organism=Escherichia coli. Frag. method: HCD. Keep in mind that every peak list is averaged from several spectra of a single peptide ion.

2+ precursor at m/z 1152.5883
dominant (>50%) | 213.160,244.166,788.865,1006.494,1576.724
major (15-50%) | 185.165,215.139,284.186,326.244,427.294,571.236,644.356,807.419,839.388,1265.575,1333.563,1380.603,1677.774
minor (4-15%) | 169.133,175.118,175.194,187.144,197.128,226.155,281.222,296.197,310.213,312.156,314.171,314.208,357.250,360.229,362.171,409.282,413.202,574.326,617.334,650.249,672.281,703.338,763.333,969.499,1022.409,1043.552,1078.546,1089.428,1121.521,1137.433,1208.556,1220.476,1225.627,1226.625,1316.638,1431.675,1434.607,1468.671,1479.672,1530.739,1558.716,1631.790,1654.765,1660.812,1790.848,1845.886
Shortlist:
#1 LVFVDVTVDGSEHVYPMQIR (99%)
Matched intensity: 25%
Protein: Acetolactate synthase isozyme 3 large subunit (ilvI, P00893)
Taxon: Escherichia coli
Residues the ladder does not order: L1-V2, G10-E12, H13-V14, P16-I19
What each peak is: y1 (175.12), y5 (644.36), y6 (807.42), y8 (1043.55), y11 (1316.64), y12 (1431.68), y13 (1530.74), y14 (1631.79), y16 (1845.89), b2 (213.16), b3 (360.23), b5 (574.33), b15 (1660.81), a2 (185.17), internal VDV (314.17), internal FVD (362.17)